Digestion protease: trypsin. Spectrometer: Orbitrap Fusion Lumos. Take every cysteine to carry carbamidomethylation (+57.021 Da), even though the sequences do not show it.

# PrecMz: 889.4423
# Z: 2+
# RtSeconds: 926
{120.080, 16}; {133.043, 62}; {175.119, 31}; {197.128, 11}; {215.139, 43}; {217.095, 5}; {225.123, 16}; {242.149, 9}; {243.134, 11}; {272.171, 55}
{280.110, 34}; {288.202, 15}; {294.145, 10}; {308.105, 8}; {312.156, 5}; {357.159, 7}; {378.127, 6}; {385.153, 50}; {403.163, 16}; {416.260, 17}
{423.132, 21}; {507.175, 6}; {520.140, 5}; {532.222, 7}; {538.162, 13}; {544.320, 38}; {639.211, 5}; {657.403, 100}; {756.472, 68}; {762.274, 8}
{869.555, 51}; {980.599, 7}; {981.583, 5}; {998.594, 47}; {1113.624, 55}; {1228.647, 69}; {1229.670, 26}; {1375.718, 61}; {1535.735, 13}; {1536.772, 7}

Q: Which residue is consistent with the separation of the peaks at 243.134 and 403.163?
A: Peak-to-peak difference 160.029; matches cysteine (C) with carbamidomethylation, residue mass 160.031.

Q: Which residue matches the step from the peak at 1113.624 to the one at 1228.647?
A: The spacing of 115.023 matches aspartate (D), whose residue mass is 115.027.

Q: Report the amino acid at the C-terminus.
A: Arginine, written R.

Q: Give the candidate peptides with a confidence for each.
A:
  ELCFDDELVLQQLR	very high, 99%

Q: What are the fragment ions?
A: y5 657.403, y10 1228.647, y6 756.472, C(cam) immonium 133.043, y11 1375.718, y9 1113.624, y7 869.555, b3-H2O 385.153, y8 998.594, a2 215.139, y4 544.320, int(CF-CO) 280.110, y1 175.119, int(CFD) 423.132, y3 416.260, F immonium 120.080, b2-H2O 225.123, b3 403.163, y2 288.202, int(CFDD) 538.162, b2 243.134, int(LQ) 242.149, int(CF) 308.105, b6-H2O 762.274, b4-H2O 532.222, int(FDD) 378.127